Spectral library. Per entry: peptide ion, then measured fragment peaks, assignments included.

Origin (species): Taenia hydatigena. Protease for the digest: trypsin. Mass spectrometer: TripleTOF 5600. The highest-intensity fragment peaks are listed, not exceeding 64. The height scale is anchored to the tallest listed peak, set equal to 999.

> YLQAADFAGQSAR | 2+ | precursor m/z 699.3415
110.075 148
129.104 274
136.081 413
212.102 207
229.119 163
231.100 148
241.092 155
243.139 185
249.162 177 a2
266.117 148
276.165 186
277.161 295
279.100 155
304.098 193
322.186 155
333.189 208 y3
341.179 177
370.177 163
371.195 252
405.215 319 b3
444.219 245 y4-NH3
448.191 178
501.244 333 y5-NH3
518.279 236
552.263 320 y11-H2O²⁺
556.281 171
561.267 300 y11²⁺
563.295 149
583.335 148
587.248 148
589.300 384 y6
600.303 303
601.222 148
614.347 215
690.323 207 prec-H2O²⁺
713.388 215
736.365 539 y7
736.396 207
771.358 215
776.417 273
821.414 215
834.415 268
836.376 178
846.471 148
851.391 560 y8
851.417 295
872.467 177
896.358 245
922.420 715 y9
922.464 619
941.475 148
984.500 155
993.463 999 y10
1000.496 148
1093.567 155
1104.517 260 y11-NH3
1121.523 702 y11
1170.595 335
1379.553 226
1380.724 193
1397.148 148
1397.694 885
1397.849 590
1398.608 421
ID confidence: confident

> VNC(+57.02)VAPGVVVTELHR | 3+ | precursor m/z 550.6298
133.044 45 immonium C(cam)
155.083 62 PG internal
169.098 54 AP internal
175.120 95 y1
197.091 63 b2-NH3
214.118 176 b2
226.155 58
231.144 41
232.110 134 C(+57.02)V-CO internal
254.147 157 PGV internal
260.105 109 C(+57.02)V internal
266.112 52
275.084 77
283.142 140
297.196 64
312.177 90 y2
325.186 73 VAPG internal
325.222 65
329.128 45
331.144 120 C(+57.02)VA internal
337.186 107
353.219 150 PGVV internal
357.122 63 b3-NH3
365.178 82
374.150 284 b3
382.212 54
424.255 52
425.260 165 y3
428.196 56 C(+57.02)VAP internal
445.184 72 NC(+57.02)VA internal
452.288 57 PGVVV internal
473.271 161
589.355 69
655.351 731 y5
655.373 68
698.322 86 b7
699.443 43
737.400 44 y6-NH3
754.419 677 y6
755.400 74
781.391 47
797.390 73 b8
797.412 57
853.484 399 y7
853.495 44
853.510 88
854.471 60
959.441 50
959.471 50
1009.580 157 y9
1010.554 43
1099.552 61
1099.603 61
1106.581 75
1106.629 999 y10
1106.654 235
1177.661 107
1177.666 467 y11
1276.738 202 y12
1436.765 290 y13
1437.745 172
1550.808 158 y14
1631.857 86
1649.872 512 prec
ID confidence: confident

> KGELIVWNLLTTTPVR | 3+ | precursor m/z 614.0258
129.105 30
159.096 42 immonium W
173.135 30
187.103 33
199.147 30
213.163 42
227.141 269
227.184 35
234.153 66
243.135 24
298.133 61
298.148 115 b3-NH3
298.161 30
300.153 32
312.232 24
314.165 32
315.172 36 b3
340.218 30
340.235 60
341.216 27
345.176 49
354.217 60 y3-NH3
357.075 30
363.185 36
367.198 33
371.247 27 y3
383.234 30
392.232 24
411.226 120 b4-NH3
412.204 36
446.327 30
472.294 42 y4
476.271 75
524.314 42 b5-NH3
527.312 42 b9²⁺
541.338 42 b5
573.346 84 y5
589.359 42
630.365 39
638.376 30
640.408 55 b6
653.349 61
674.380 201 y6
674.406 36
718.376 24
718.414 54
719.399 30
734.445 24
770.430 27 y7-NH3
787.449 54
787.478 128 y7
789.423 49
789.450 42
826.498 36 b7
886.483 999
886.533 120
887.472 83
900.572 34 y8
923.471 36
940.520 108 b8
999.556 24
999.616 30
1053.600 66 b9
1565.961 24
ID confidence: confident